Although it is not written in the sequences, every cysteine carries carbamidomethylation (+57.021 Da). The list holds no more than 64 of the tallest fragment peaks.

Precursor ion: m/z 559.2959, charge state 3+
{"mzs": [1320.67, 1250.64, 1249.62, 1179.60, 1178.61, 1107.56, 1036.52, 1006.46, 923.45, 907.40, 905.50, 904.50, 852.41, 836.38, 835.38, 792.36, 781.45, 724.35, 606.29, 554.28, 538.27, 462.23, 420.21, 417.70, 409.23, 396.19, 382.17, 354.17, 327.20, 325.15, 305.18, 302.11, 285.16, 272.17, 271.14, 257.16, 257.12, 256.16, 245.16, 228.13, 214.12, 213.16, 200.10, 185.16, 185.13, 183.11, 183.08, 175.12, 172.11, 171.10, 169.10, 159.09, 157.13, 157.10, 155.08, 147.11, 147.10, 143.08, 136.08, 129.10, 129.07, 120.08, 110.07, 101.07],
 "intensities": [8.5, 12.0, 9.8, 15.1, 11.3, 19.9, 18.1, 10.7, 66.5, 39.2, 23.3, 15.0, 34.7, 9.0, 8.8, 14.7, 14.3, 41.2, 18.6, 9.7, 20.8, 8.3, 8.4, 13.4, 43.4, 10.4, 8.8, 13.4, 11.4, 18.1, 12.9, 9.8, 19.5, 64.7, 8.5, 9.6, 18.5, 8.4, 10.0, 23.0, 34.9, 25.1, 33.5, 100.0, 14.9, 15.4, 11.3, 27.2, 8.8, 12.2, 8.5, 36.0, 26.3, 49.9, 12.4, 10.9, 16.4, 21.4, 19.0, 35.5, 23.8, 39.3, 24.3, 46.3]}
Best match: VGAQAAAALAQWEHPR [99%]
Calculated mass: 1674.8590 Da | Mass error: +4.1 ppm | Intensity explained: 62% | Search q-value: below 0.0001 | Taxon: Chlamydomonas reinhardtii | Precursor neutral mass: 1674.866 Da | Stretches of unproven order: V1-G2
Assignments:
101.07  Imm-Q
110.07  Imm-H
129.07  GA internal
129.10  a(2)
143.08  AA internal
157.10  b(2)
157.13  AL-CO internal
159.09  Imm-W
172.11  AQ-CO internal
175.12  y(1)
185.13  AL internal
200.10  AQ internal
214.12  AAA internal
228.13  b(3)
256.16  AAL internal
257.12  GAQ internal
271.14  AQA internal
272.17  y(2)
285.16  AAAA internal
327.20  AAAL internal
409.23  y(3)
417.70  y(6)-H2O++
462.23  y(7)++
538.27  y(4)
554.28  y(9)++
724.35  y(5)
835.38  y(6)-NH3
836.38  y(6)-NH3 isotope
852.41  y(6)
923.45  y(7)
1036.52  y(8)
1107.56  y(9)
1178.61  y(10)
1179.60  y(10) isotope
1320.67  y(12)

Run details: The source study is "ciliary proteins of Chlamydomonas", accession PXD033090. Species sampled: Chlamydomonas reinhardtii. Cilia isolated by pH shock deciliation and sucrose gradient; RIPA lysis, acetone precipitation, reduction/alkylation, trypsin digestion in SDC; nano-LC C18 (EASY-nLC1200) on Q Exactive HF-X, DDA top 20 HCD; label-free quantification. The sample: strain: 21gr (CC-1690, mt+); genotype: wild type; material: cilia. Cleavage enzyme: trypsin. Dissociation method: HCD.